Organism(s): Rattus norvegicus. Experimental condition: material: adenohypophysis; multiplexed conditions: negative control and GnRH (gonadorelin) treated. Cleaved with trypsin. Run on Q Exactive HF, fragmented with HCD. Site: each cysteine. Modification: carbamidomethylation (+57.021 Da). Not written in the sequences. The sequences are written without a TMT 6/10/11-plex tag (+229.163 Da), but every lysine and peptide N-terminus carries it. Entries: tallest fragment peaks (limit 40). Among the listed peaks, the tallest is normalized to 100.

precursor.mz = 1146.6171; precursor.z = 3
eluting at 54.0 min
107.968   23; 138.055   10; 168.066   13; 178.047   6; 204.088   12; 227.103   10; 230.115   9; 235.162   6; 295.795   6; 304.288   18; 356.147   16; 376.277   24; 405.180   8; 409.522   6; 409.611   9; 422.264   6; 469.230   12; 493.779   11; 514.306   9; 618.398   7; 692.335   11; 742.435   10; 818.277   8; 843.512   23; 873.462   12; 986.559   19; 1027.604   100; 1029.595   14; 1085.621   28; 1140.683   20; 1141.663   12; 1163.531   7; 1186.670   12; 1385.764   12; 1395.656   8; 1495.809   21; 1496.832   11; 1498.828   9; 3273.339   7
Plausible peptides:
1) NILGDMLVTQALDSQNPEELPSPEQLK, 0.90
Modifications: only the fixed ones; Calculated mass: 3436.8165 Da; Bond coverage: 12 of 26; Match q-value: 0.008; Source protein: Phosphoinositide phospholipase C (Plcd3, A0ABK0LMR7); Precursor neutral mass: 3436.829 Da
Assigned peaks: 1027.604 y7, 1085.621 b8, 376.277 y1, 843.512 y5, 1495.809 y11, 1140.683 y8, 986.559 b7, 356.147 PEE internal, 469.230 PEEL internal, 1186.670 b9, 1385.764 b11, 873.462 b6, 227.103 PE internal, 742.435 b5, 514.306 y7 2+, 230.115 TQ internal, 1498.828 b12, 422.264 y5 2+